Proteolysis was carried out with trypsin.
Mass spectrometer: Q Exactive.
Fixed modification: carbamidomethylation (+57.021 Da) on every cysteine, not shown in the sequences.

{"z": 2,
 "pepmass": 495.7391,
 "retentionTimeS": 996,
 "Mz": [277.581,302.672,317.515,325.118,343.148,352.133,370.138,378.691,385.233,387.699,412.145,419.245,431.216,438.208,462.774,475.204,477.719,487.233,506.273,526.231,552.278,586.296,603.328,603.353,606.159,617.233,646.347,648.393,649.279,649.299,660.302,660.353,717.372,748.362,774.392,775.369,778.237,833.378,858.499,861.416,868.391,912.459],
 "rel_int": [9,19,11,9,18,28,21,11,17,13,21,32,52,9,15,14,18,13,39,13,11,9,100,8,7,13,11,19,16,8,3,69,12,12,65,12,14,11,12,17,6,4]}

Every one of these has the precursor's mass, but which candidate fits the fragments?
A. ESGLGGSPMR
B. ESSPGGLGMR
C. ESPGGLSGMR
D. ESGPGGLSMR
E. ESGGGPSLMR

E: ESGGGPSLMR.

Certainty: 0.99
Fragment ions:
- b5-18, 370.138
- y8-18^2, 378.691
- y8^2, 387.699
- y3, 419.245
- y9^2, 431.216
- y4, 506.273
- y5-17, 586.296
- y5, 603.328
- y6, 660.353
- y7, 717.372
- y8, 774.392
- y9, 861.416